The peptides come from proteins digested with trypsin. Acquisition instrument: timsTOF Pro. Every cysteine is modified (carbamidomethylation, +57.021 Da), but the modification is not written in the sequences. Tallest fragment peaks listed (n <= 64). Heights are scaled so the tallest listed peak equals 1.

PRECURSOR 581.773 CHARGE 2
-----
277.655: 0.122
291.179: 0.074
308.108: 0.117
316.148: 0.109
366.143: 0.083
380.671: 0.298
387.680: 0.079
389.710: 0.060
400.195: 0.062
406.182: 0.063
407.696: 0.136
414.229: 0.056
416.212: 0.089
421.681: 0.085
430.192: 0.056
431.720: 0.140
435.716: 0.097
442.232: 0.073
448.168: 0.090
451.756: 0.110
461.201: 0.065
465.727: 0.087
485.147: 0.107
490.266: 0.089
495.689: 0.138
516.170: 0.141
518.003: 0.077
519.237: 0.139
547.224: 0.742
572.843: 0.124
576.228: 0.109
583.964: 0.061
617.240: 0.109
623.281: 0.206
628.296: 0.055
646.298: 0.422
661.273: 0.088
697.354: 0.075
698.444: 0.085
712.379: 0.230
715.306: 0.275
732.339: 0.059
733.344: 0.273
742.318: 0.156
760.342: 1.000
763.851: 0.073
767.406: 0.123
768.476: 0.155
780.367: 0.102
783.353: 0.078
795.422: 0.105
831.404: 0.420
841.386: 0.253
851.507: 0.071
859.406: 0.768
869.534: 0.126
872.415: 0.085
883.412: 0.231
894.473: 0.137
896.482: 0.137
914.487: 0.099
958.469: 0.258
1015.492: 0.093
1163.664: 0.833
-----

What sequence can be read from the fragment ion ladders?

At charge 2+, a precursor m/z of 581.773 gives a neutral mass of 1161.531 Da.

b ladder from the N-terminus, baseline proton = 1.007:
b(n) 400.195: +399.188 = a gap, left open
b(n) 547.224: +147.029 = M(+15.99)
b(n) 646.298: +99.074 = V
b(n) 760.342: +114.044 = N
b(n) 859.406: +99.064 = V
b(n) 958.469: +99.063 = V
b(n) 1015.492: +57.023 = G
Beyond the last b ion, up to the whole peptide (MH+, less water): 129.04 = E

Partial sequence: <399.188>M(ox)VNVVGE.

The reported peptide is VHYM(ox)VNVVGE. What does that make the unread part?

399.188 Da is VHY, whose residues add up to 399.191.
Whole peptide: calculated 1161.549 Da, measured 1161.531.

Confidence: 0.99
Explained peaks: 400.20 (b3 +VHY), 547.22 (b4 +M(ox)), 646.30 (b5 +V), 760.34 (b6 +N), 380.67 (b6++), 859.41 (b7 +V), 958.47 (b8 +V), 1015.49 (b9 +G), 628.30 (b5-H2O), 742.32 (b6-H2O), 841.39 (b7-H2O), 894.47 (b8-CH4SO), 519.24 (a4), 732.34 (a6)